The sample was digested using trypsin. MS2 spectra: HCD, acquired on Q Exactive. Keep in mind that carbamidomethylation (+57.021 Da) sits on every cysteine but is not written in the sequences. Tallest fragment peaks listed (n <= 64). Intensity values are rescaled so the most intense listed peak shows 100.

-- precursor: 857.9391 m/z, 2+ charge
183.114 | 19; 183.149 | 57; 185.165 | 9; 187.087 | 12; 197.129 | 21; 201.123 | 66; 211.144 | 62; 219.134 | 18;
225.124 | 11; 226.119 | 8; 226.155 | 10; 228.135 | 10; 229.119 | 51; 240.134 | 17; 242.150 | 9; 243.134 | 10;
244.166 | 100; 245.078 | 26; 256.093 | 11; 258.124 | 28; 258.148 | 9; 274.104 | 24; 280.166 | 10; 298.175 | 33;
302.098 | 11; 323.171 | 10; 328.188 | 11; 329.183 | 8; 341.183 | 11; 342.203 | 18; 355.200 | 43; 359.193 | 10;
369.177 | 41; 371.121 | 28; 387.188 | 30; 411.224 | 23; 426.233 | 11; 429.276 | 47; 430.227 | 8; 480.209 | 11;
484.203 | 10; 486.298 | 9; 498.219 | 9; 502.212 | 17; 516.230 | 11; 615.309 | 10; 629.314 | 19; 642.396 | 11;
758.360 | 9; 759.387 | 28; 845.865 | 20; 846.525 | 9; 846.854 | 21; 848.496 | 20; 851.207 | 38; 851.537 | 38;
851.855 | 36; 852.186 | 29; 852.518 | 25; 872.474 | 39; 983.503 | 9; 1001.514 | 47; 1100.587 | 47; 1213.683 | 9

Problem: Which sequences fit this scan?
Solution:
- LDEGSLVELGSELEPK - very high

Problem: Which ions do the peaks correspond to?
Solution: 244.166 is y2 | 201.123 is a2 | 229.119 is b2 | 1100.587 is y10 | 1001.514 is y9 | 355.200 is y3-H2O | 872.474 is y8 | 387.188 is EGSL internal | 759.387 is y7 | 274.104 is EGS internal | 342.203 is LVE internal | 240.134 is GSL-H2O internal | 502.212 is b5 | 302.098 is DEG internal | 256.093 is EGS-H2O internal | 484.203 is b5-H2O | 226.155 is y2-H2O | 615.309 is b6 | 983.503 is y9-H2O | 1213.683 is y11 | 258.148 is GSL internal | 486.298 is y4

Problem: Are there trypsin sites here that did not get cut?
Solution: There are none.

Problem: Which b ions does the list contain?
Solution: b2, b5 and b6.

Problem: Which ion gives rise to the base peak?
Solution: m/z 244.166 is labelled y2, which refers to the last 2 residues (PK), charge 1+.